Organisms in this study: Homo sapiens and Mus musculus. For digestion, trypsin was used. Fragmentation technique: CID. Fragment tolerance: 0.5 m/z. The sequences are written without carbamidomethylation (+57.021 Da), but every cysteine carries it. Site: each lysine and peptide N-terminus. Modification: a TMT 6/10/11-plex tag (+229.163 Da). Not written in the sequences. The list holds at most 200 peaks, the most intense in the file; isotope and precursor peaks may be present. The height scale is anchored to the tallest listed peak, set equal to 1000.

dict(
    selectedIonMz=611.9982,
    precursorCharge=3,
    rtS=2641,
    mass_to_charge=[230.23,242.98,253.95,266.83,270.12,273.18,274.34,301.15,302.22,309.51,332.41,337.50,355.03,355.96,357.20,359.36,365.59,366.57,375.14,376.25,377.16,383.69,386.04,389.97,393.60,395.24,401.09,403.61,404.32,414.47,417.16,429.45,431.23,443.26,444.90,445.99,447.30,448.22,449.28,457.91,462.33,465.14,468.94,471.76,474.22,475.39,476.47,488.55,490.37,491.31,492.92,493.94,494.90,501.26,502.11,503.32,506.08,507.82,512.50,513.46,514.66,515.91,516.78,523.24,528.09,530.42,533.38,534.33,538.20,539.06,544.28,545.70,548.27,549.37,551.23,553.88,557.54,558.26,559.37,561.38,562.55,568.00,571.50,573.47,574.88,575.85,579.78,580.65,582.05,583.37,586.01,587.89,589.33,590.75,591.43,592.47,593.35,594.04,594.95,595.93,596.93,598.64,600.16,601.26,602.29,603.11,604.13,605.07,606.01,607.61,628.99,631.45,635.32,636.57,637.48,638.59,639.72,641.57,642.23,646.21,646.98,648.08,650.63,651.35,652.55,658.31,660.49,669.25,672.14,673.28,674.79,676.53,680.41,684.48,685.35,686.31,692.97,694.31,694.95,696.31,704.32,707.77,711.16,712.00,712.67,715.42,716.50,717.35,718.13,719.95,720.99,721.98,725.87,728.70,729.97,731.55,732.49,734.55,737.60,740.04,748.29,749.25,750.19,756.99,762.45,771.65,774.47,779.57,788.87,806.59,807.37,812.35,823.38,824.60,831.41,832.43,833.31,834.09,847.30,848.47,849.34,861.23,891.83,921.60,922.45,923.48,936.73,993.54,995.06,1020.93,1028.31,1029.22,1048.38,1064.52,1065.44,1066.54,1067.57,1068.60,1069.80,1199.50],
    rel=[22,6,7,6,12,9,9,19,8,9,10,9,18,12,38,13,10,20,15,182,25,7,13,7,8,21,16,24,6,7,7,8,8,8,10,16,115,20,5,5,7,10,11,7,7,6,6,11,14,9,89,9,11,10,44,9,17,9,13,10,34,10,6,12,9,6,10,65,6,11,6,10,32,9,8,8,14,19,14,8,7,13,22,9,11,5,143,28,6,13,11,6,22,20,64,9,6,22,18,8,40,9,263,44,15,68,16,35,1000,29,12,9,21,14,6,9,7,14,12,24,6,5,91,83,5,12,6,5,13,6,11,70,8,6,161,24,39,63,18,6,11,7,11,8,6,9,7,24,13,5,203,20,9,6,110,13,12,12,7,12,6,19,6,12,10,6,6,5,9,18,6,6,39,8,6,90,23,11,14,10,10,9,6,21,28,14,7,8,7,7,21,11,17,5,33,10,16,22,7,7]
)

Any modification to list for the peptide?
Nope.

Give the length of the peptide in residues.
Residues: 15.

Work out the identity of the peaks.
  376.25 y_1
  377.16 y_1 13C
  447.30 y_2
  448.22 y_2 13C
  492.92 y_9-H2O 2+
  502.11 y_9 2+
  514.66 b_8 2+
  534.33 y_3
  591.43 b_11-H2O 2+
  600.16 b_11 2+
  606.01 precursor-H2O 3+
  646.21 b_4
  650.63 b_12 2+
  685.35 b_5-H2O or b_13-H2O 2+
  694.31 b_13 2+
  720.99 b_14-H2O 2+
  729.97 b_14 2+
  832.43 b_6
  833.31 b_6 13C

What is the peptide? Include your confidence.
MEGVGEPVGGGTSAK
Confidence in the match: confident, 99%

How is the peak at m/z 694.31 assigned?
mz=694.31; ion=b_13 2+; description=the first 13 residues (MEGVGEPVGGGTS), charge 2+